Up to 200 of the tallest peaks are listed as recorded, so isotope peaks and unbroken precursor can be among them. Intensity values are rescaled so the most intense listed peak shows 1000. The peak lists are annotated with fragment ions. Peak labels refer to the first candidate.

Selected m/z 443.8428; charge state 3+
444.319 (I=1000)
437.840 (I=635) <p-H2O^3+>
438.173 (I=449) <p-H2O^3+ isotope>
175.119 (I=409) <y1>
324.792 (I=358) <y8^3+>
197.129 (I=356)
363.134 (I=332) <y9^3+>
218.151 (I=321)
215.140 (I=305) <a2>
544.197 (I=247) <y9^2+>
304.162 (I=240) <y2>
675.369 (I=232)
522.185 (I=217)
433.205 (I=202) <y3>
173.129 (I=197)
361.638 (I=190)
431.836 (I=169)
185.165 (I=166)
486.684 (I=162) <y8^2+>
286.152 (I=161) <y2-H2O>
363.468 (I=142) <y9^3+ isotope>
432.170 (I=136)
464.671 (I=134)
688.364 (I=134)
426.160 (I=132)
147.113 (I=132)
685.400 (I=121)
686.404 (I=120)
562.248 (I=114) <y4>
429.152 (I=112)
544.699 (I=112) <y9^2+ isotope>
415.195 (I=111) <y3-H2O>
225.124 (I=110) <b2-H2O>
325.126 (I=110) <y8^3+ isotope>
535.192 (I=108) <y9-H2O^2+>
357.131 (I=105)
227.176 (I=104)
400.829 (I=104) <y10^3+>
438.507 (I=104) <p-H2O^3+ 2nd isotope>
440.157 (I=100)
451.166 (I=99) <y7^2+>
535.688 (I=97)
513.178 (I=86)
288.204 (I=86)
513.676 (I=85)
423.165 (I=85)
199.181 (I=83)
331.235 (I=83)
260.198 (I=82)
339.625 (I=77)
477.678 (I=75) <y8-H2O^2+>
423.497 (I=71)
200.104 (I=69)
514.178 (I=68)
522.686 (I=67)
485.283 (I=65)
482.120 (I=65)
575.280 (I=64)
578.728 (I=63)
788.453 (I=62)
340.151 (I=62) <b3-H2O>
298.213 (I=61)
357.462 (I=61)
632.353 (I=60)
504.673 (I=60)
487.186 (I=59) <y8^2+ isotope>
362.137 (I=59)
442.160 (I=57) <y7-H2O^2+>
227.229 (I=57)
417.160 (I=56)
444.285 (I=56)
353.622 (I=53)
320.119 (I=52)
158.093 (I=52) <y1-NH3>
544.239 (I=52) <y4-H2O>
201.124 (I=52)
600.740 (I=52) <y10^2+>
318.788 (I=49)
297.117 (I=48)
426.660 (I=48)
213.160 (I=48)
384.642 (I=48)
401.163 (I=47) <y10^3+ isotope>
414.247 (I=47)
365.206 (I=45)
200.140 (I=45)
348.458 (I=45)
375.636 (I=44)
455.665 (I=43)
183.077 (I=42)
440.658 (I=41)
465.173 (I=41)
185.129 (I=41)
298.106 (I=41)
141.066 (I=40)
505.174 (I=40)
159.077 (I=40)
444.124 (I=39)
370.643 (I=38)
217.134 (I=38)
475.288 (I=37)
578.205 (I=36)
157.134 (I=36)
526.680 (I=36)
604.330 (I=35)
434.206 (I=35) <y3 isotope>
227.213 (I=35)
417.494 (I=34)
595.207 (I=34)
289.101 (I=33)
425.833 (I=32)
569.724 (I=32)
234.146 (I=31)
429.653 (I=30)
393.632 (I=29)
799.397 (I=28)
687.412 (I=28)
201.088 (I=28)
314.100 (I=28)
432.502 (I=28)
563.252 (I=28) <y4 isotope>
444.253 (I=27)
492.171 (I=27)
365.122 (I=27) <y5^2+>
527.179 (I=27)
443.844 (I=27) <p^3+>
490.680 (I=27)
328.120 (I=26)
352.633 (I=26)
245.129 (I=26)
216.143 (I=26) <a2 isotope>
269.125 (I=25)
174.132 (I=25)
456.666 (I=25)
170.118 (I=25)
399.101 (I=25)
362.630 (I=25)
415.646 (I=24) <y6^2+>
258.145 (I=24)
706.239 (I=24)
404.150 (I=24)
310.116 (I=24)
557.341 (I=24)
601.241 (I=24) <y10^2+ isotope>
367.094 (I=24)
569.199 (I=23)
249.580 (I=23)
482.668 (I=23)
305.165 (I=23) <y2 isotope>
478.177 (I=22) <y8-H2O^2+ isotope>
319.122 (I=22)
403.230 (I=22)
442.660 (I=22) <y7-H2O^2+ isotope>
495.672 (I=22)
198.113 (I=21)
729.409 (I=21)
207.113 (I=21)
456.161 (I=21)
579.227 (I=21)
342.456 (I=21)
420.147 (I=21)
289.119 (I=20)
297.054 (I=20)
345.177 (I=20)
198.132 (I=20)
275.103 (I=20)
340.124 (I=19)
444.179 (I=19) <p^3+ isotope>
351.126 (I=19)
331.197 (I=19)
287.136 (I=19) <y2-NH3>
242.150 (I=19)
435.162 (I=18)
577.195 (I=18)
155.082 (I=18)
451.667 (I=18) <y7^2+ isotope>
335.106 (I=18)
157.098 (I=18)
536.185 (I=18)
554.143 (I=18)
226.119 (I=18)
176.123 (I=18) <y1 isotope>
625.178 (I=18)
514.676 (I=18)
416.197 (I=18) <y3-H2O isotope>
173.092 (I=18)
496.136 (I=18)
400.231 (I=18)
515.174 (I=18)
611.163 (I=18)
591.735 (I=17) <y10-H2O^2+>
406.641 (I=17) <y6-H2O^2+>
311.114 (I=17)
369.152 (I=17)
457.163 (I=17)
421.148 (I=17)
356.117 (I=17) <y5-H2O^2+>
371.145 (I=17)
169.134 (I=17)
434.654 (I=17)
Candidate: ELDAATEEEER with a calcium ion in place of two protons (+37.947 Da) (unlocalised)
Reliability: 90%
Organism: Danio rerio; Measured neutral mass: 1328.507 Da

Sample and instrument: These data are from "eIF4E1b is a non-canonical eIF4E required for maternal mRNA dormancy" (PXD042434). Organism(s): Danio rerio. Protein cleavage by trypsin. Fragmentation | HCD.